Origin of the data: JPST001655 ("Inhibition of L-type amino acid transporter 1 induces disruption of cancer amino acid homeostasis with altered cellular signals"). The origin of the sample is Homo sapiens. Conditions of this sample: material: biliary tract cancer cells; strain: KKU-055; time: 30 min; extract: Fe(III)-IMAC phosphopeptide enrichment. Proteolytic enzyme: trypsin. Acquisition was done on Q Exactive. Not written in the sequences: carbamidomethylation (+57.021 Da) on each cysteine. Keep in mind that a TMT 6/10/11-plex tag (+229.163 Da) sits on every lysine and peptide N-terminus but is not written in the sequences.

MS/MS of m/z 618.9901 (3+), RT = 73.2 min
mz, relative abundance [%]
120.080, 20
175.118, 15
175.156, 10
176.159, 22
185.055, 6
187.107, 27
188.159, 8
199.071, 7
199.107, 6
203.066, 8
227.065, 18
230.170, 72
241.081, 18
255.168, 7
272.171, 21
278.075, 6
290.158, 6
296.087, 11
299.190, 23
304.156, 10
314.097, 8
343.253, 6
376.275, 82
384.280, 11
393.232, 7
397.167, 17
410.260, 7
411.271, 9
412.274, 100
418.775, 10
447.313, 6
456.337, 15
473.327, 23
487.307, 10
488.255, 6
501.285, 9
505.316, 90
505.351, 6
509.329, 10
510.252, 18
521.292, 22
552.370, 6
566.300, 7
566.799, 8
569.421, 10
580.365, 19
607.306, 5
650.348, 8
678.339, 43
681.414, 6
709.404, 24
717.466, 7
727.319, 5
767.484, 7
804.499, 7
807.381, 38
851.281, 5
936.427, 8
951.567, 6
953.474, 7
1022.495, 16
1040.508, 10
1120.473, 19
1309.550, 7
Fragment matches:
376.275	y1 +K
505.316	y2 +E
717.466	y4 +VL
804.499	y5 +S
397.167	b1 +S[Phospho]
510.252	b2 +L
607.306	b3 +P
678.339	b4 +A
807.381	b5 +E
936.427	b6 +E
487.307	y2-H2O
412.274	b2-H3PO4
509.329	b3-H3PO4
580.365	b4-H3PO4
709.404	b5-H3PO4
953.474	b7-H3PO4
1040.508	b8-H3PO4
1120.473	b8-H2O
650.348	a4
185.055	internal-DS-H2O
187.107	internal-SV
203.066	internal-DS
230.170	tag ion
What it could be: {"S[Phospho]LPAEEDSVLEK": "99%"}
Mods: phosphorylation on S1 | Mass error: +3.0 ppm | Share of listed intensity explained: 59% | Bond coverage: 10 of 11 | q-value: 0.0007 | Source protein: Microtubule-associated protein 4 (MAP4, P27816) | Protein's organism: Homo sapiens | Observed mass: 1853.948 Da